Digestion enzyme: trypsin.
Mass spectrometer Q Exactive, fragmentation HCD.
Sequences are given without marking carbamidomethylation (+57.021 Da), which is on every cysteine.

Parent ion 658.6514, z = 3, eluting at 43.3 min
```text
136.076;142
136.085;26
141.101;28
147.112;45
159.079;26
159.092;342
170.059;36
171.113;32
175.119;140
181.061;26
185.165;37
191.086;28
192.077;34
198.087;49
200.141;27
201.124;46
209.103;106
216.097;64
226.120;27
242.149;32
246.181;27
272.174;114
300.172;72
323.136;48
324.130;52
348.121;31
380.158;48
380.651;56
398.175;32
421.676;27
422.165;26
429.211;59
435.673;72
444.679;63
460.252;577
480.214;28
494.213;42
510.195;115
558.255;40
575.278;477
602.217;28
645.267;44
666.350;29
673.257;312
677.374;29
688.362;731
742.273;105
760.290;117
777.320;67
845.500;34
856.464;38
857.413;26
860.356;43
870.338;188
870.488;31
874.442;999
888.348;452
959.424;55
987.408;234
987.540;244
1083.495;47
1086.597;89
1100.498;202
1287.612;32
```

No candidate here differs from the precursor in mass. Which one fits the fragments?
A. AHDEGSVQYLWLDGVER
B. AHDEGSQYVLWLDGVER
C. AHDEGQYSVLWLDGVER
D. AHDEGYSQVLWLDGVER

It is D, AHDEGYSQVLWLDGVER. b and y ions matched to peaks: 12 for A, 15 for B, 15 for C and 17 for D.

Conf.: 99%
Assignments: immonium Y (136.076) | immonium W (159.092) | y1 (175.119) | int SQ-H2O (198.087) | b2 (209.103) | int SQ (216.097) | int LW-CO (272.174) | int LW (300.172) | b3 (324.130) | b7²⁺ (380.651) | y7-NH3²⁺ (429.211) | b8-H2O²⁺ (435.673) | b8²⁺ (444.679) | y4 (460.252) | b9²⁺ (494.213) | b5 (510.195) | y5-NH3 (558.255) | y5 (575.278) | a6 (645.267) | b6 (673.257) | y6 (688.362) | b7-H2O (742.273) | b7 (760.290) | y7-NH3 (857.413) | a8 (860.356) | b8-H2O (870.338) | y7 (874.442) | b8 (888.348) | a9 (959.424) | b9 (987.408) | y9 (1086.597) | b10 (1100.498)